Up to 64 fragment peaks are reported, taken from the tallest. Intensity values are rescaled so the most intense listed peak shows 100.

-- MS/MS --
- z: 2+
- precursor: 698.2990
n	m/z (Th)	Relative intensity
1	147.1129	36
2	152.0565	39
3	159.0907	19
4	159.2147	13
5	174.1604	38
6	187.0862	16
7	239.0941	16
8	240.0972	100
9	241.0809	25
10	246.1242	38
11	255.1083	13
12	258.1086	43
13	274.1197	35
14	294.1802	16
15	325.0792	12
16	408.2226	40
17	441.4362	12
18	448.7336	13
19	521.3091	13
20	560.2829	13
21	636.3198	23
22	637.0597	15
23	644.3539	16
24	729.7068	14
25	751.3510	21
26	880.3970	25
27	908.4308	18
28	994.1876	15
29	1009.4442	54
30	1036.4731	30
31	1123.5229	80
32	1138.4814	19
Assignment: [Acetyl]-SQEEEDDINFK (confidence 99%)
Monoisotopic mass: 1394.5838 Da
Bond coverage: 8 of 10
Taxon: Caenorhabditis elegans
Order taken from the database: S1-Q2
Matched peaks: y1 (147.11) | b2-H2O (240.10) | b2-NH3 (241.08) | b2 (258.11) | y2 (294.18) | y3 (408.22) | y4 (521.31) | y6 (751.35) | y7 (880.40) | y8 (1009.44) | y9 (1138.48)

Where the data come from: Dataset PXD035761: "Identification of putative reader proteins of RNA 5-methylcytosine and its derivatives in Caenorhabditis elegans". The sample derives from Caenorhabditis elegans. The sample: material: whole worm lysate, RNA bait pulldown; time: gravid adult; medium: NGM plates with E. coli HB101. Peptides were produced with trypsin as the protease. MS instrument: Q Exactive. The peak lists were processed by MaxQuant, which moves fragments of known charge to their 1+ m/z.